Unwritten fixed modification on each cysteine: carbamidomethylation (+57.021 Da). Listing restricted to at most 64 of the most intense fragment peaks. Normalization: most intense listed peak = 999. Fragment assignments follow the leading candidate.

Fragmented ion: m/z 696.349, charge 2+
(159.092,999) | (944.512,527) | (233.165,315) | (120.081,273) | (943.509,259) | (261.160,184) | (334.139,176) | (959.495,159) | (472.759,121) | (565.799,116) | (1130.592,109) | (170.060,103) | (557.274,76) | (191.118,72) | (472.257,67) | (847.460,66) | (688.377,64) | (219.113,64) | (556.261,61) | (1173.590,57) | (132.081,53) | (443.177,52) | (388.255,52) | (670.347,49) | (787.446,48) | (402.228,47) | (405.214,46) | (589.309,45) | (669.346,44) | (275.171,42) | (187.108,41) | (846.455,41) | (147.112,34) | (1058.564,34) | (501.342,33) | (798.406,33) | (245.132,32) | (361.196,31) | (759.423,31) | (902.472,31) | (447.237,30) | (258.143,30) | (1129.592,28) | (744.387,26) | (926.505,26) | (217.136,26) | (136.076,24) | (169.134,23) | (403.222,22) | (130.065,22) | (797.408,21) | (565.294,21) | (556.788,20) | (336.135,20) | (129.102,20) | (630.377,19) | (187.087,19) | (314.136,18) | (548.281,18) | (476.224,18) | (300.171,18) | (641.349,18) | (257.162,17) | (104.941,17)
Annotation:
mz,ion
361.196,y2
476.224,y3
589.309,y4
688.377,y5
787.446,y6
902.472,y7
959.495,y8
1058.564,y9
1173.590,y10
219.113,b2
334.139,b3
187.087,y1-18
191.118,a2
120.081,Imm-F
159.092,Imm-W
Interpretation: FADVGDVVIDRW (confidence 0.99)
Formula: C64H94N16O19
Monoisotopic mass: 1390.6881 Da
Backbone bonds with an ion: 9 of 11
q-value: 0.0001
From protein: Calcium-transporting ATPase (PSYICH_LOCUS15424, A0A9P0DBF1)
Order taken from the database: F1-A2, R11-W12
Probably mixed in: FLWPSEELLQK, 2+, precursor 695.37. Ions: y1 147.112, b2 261.160, y2 275.171, y3 388.255, b3 447.237, y4 501.342, y5 630.377, y6 759.423, y7 846.455, y8 943.509, y9 1129.592

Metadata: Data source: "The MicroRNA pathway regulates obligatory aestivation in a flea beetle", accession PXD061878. Source organism: Psylliodes chrysocephalus. Recorded for this sample: material: whole body, adult females (pool of 4). The peptides come from proteins digested with trypsin. Precursors were fragmented using HCD; instrument: Q Exactive.